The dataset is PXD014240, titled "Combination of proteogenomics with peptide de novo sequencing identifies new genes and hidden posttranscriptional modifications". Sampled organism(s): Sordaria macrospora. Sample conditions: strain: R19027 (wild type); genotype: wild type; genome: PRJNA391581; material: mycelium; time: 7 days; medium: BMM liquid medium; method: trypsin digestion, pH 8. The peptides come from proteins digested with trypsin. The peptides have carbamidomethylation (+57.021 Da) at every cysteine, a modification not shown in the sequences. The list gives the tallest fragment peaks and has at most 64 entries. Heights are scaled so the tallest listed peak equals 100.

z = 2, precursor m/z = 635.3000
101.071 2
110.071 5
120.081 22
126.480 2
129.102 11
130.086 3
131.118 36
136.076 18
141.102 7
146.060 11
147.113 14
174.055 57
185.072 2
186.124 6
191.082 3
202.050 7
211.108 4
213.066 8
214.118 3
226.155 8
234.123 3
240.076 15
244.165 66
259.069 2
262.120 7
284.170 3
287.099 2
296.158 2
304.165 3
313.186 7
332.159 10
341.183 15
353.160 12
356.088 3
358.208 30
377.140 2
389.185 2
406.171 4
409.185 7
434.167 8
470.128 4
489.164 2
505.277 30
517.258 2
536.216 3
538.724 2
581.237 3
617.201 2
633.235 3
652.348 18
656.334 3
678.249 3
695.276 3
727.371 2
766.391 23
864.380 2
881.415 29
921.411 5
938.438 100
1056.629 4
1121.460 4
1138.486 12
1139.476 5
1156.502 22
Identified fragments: immonium F at 120.081, y1-H2O at 129.102, y1-NH3 at 130.086, y1 at 147.113, y2-H2O at 226.155, internal NF-CO at 234.123, y2 at 244.165, internal NF at 262.120, internal GDN at 287.099, a2 at 304.165, b2 at 332.159, y3-NH3 at 341.183, y3 at 358.208, b3 at 389.185, internal NFF at 409.185, internal GDNF at 434.167, y4 at 505.277, y5 at 652.348, y6 at 766.391, y7-NH3 at 864.380, y7 at 881.415, y8-NH3 at 921.411, y8 at 938.438, y9-H2O at 1138.486, y9-NH3 at 1139.476, y9 at 1156.502
Candidates:
1. LW[Dioxidation]GDNFFNPK (0.90)
Modifications: dioxidation on W2 | Formula: C60H80N14O17 | Calculated monoisotopic mass: 1268.5826 Da | Precursor error: +2.3 ppm | Bonds covered: 9 of 9 | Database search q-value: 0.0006 | Species: Sordaria macrospora | Measured neutral mass: 1268.585 Da